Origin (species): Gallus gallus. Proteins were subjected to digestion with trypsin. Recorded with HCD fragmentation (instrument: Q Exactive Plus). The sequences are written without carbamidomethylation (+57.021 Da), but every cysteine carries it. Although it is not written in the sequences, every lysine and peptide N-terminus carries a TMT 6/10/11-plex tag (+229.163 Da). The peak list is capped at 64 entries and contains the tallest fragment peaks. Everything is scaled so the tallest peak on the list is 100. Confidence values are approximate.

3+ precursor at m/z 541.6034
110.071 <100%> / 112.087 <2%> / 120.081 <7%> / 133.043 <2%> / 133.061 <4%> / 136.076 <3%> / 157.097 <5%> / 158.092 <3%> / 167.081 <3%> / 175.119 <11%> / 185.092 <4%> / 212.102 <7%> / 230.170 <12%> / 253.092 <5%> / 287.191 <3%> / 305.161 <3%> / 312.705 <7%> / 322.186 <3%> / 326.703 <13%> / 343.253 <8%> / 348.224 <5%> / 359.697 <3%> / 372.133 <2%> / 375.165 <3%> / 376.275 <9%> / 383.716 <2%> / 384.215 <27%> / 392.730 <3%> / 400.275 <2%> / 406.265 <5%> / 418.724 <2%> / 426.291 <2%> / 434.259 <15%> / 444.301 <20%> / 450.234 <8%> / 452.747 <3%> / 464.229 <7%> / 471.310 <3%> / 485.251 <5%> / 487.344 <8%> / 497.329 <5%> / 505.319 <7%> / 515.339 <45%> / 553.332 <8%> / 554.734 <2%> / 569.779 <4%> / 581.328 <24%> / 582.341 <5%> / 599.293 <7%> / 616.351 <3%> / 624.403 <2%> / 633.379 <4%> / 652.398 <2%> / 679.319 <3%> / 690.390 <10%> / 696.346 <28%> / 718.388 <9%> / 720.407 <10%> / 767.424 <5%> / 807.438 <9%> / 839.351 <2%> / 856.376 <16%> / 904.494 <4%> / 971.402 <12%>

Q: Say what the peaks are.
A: immonium H (110.071), immonium R-NH3 (112.087), immonium F (120.081), immonium C(cam) (133.043), immonium Y (136.076), y1-NH3 (158.092), y1 (175.119), int PN (212.102), whole tag (230.170), int HD (253.092), y2-NH3 (305.161), y2 (322.186), b4++ (326.703), b1 (343.253), int CPN (372.133), int PNY (375.165), b5++ (384.215), b2-H2O (426.291), b2 (444.301), b6++ (464.229), y3 (485.251), a3 (487.344), b3-H2O (497.329), b3 (515.339), y8++ (554.734), b8++ (569.779), y4 (599.293), a4 (624.403), b4 (652.398), y5-NH3 (679.319), y5 (696.346), b5 (767.424), y6-NH3 (839.351), y6 (856.376), y7 (971.402)

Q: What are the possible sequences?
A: {"LTAHDCPNYFR": "very strong, 99%"}